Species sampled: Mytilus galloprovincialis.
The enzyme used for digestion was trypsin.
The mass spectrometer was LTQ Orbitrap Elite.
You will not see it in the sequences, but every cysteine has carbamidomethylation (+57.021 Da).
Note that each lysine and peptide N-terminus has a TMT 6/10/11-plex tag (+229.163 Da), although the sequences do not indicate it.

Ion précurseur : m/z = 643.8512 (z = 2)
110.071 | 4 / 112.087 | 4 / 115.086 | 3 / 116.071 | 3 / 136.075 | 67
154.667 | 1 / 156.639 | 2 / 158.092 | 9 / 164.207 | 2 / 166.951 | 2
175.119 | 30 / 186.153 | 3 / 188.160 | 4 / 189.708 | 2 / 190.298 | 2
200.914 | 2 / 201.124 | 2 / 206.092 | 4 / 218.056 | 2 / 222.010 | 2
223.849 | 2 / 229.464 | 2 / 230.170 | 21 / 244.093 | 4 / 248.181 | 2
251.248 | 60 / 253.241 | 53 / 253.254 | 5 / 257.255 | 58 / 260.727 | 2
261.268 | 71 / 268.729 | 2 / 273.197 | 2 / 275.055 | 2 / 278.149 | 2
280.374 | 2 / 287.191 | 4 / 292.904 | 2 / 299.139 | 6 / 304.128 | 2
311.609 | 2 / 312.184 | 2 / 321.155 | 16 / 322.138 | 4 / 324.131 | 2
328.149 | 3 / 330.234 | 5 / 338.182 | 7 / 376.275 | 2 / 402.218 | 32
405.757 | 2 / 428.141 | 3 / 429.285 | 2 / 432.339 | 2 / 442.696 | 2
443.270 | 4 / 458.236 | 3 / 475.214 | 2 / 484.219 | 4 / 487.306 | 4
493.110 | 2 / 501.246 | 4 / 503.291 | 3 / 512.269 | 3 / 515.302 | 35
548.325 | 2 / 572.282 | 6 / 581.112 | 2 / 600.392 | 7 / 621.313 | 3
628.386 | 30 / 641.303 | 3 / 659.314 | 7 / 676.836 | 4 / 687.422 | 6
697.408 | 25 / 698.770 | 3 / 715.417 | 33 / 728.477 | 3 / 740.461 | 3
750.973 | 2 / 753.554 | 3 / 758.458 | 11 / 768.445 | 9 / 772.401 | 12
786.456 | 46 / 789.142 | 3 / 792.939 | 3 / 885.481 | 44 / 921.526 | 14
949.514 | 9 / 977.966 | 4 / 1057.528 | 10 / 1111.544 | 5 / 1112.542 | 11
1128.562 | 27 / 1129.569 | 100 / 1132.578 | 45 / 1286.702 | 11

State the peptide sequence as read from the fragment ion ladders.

For the precursor at m/z 643.8512 in charge state 2+, the neutral mass is 1285.688 Da.

y series read C-terminus first; origin at water plus a proton (19.018):
y1 175.119: +156.101 = R
y2 338.182: +163.063 = Y
y3 501.246: +163.064 = Y
y4 572.282: +71.036 = A
y5 659.314: +87.032 = S
y6 772.401: +113.087 = L/I
y7 885.481: +113.080 = L/I
From the last y ion to the whole peptide (MH+): 401.21 = a gap, perhaps D + G, after taking off the terminal +229.16

b series read N-terminus first; origin at a proton (1.007):
b1 287.191: +286.184 = G with the terminal +229.16
b2 402.218: +115.027 = D
b3 515.302: +113.084 = L/I
b4 628.386: +113.084 = L/I
b5 715.417: +87.031 = S
b6 786.456: +71.039 = A
b7 949.514: +163.058 = Y
Mass difference, last b ion to MH+ minus H2O: 319.17 = a gap, perhaps R + Y

The spectrum matches GDLISAYYR, whose calculated mass is 1285.687 Da. Note that the steps do not separate L from I.

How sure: 99%
Fragment matches: 112.09 [immonium R-NH3], 136.08 [immonium Y], 158.09 [y1-NH3+], 175.12 [y1+], 230.17 [intact tag], 287.19 [b1+], 304.13 [internal SAY-H2O], 321.16 [y2-NH3+], 322.14 [internal SAY], 338.18 [y2+], 402.22 [b2+], 484.22 [y3-NH3+], 487.31 [a3+], 501.25 [y3+], 515.30 [b3+], 572.28 [y4+], 600.39 [a4+], 628.39 [b4+], 641.30 [y5-H2O+], 659.31 [y5+], 687.42 [a5+], 697.41 [b5-H2O+], 715.42 [b5+], 758.46 [a6+], 768.45 [b6-H2O+], 772.40 [y6+], 786.46 [b6+], 885.48 [y7+], 921.53 [a7+], 949.51 [b7+], 1286.70 [prec+]